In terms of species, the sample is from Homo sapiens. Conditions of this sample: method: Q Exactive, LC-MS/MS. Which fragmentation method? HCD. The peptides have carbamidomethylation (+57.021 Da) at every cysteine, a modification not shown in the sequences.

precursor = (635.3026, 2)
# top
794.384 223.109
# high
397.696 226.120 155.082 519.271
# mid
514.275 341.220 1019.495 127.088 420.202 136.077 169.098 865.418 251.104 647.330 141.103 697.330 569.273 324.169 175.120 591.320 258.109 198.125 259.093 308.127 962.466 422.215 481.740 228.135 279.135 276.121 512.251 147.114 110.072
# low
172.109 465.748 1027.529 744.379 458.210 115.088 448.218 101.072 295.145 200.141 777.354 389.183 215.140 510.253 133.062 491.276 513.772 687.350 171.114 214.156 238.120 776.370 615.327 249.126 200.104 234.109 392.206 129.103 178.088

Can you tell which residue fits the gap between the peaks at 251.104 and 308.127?
Between the peaks lies a gap of 57.023, matching glycine (G), for which the residue mass is 57.021.

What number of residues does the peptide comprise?
The peptide has 13 residues.

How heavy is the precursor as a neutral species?
From (m/z − 1.00728) × 2 we get 1268.591 Da.

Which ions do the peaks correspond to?
794.384 -> y8+, 223.109 -> a2+, 397.696 -> y8++, 226.120 -> int(GPA), 155.082 -> int(GP), 519.271 -> int(PGAGHV), 1019.495 -> y11+, 127.088 -> int(GP-CO), 420.202 -> int(PGAGH), 136.077 -> imm(Y), 169.098 -> int(PA), 865.418 -> y9+, 251.104 -> b2+, 141.103 -> int(PA-CO), 697.330 -> y7+, 569.273 -> y5+, 258.109 -> y2-H2O+, 259.093 -> y2-NH3+, 308.127 -> b3+, 962.466 -> y10+, 422.215 -> int(GHVQ), 481.740 -> y10++, 228.135 -> int(VQ), 276.121 -> y2+, 512.251 -> y4+, 110.072 -> imm(H), 458.210 -> b5-H2O+, 101.072 -> imm(Q), 200.141 -> int(VQ-CO), 777.354 -> y8-NH3+, 389.183 -> y8-NH3++, 510.253 -> y11++, 776.370 -> y8-H2O+

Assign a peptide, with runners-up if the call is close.
1) SYGPAPGAGHVQE, 99%

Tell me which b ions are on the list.
b2 and b3.